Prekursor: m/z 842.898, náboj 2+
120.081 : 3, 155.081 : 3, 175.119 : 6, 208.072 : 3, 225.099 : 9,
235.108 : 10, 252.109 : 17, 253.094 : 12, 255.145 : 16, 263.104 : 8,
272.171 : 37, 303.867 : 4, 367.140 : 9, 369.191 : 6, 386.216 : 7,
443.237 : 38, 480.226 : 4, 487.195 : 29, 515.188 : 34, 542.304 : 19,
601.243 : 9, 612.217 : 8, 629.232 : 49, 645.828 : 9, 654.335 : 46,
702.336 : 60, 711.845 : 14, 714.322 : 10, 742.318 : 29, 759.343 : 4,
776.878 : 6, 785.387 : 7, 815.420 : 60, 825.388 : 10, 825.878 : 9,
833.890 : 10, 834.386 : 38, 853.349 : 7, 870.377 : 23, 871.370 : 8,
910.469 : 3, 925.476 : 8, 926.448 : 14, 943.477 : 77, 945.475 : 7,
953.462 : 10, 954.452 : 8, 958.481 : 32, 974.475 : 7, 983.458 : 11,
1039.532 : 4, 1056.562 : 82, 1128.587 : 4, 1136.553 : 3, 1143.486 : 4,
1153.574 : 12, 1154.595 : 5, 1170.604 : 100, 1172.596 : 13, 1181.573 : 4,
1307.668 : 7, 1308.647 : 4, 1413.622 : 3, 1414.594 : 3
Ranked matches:
1. DFDHNLQLC(+57.02)VGNPR, 0.99
Molecular formula: C71H109N23O23S | Intensity explained: 83% | Protein's organism: Homo sapiens | Order not shown by the fragments: none
Assigned peaks: 120.081 is immonium F | 175.119 is y1 | 225.099 is int(DH-CO) | 235.108 is a2 | 252.109 is int(HN) | 253.094 is int(DH) | 255.145 is y2-NH3 | 263.104 is b2 | 272.171 is y2 | 369.191 is y3-NH3 | 386.216 is y3 | 443.237 is y4 | 487.195 is a4 | 515.188 is b4 | 542.304 is y5 | 629.232 is b5 | 645.828 is y11-NH3²⁺ | 654.335 is y11²⁺ | 702.336 is y6 | 711.845 is y12²⁺ | 714.322 is a6 | 742.318 is b6 | 785.387 is y13²⁺ | 815.420 is y7 | 833.890 is precursor-H2O²⁺ | 834.386 is precursor-NH3²⁺ | 853.349 is b7-NH3 | 870.377 is b7 | 926.448 is y8-NH3 | 943.477 is y8 | 983.458 is b8 | 1039.532 is y9-NH3 | 1056.562 is y9 | 1143.486 is b9 | 1153.574 is y10-NH3 | 1170.604 is y10 | 1307.668 is y11 | 1413.622 is b12

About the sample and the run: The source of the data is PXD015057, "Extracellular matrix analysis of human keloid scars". Taxonomy: Homo sapiens. Sample conditions: material: dermis (de-epithelialized skin); extract: 4 M guanidine hydrochloride (integral ECM fraction). The peptides result from digestion with trypsin. Acquisition instrument: Q Exactive.